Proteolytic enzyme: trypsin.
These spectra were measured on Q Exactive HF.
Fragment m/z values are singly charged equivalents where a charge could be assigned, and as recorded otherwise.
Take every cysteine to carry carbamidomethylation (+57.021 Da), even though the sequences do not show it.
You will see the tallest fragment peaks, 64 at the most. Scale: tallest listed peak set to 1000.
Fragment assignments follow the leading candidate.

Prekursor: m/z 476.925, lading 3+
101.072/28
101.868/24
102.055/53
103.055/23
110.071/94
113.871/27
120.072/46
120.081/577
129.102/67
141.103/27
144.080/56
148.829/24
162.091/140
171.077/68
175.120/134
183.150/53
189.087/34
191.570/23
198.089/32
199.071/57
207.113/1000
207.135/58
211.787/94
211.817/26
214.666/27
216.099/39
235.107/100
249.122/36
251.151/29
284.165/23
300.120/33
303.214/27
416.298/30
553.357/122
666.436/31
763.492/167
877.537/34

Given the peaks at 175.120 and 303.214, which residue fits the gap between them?
Delta = 128.094; match: lysine (K) (residue mass 128.095).

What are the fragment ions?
{"175.120": "y1+ +R", "303.214": "y2+ +K", "416.298": "y3+ +L", "553.357": "y4+ +H", "666.436": "y5+ +I", "763.492": "y6+ +P", "877.537": "y7+ +N", "235.107": "b2+ +SF", "207.113": "a2+", "171.077": "int(ST-H2O)", "189.087": "int(ST)", "198.089": "int(TN-H2O)", "216.099": "int(TN)", "251.151": "int(IH)", "102.055": "imm. E", "110.071": "imm. H", "120.081": "imm. F"}

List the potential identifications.
SFESTNPIHLKR
Confidence: very strong, 99%

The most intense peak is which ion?
The peak at m/z 207.113 belongs to a2+, i.e. the first 2 residues (SF), charge 1+, minus CO.

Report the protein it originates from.
Ferric uptake regulation protein (fur, Q0K502), residues 8 to 19.

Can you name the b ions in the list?
b2.

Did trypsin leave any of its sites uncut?
1 found, after K11.